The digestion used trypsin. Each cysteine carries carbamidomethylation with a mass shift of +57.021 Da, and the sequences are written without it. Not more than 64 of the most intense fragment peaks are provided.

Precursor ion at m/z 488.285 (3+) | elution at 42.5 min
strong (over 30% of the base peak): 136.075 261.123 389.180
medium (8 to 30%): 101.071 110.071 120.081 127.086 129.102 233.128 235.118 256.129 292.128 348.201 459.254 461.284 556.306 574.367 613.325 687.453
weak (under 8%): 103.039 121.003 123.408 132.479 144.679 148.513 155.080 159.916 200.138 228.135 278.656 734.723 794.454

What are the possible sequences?
LPHLLLYGPPGTGK
Estimated confidence: 99%

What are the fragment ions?
136.08 imm Y
459.25 y5+
613.33 y7+
556.31 y6+
574.37 b5+
461.28 b4+
348.20 b3+
687.45 b6+
256.13 int PGT
129.10 y1-H2O+
110.07 imm H
278.66 y6++

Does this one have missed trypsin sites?
None were missed.

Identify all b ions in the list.
b3, b4, b5 and b6.

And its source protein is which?
Replication factor C subunit 5 (RFC5, P40937), residues 53 to 66.

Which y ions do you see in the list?
y5, y6 and y7.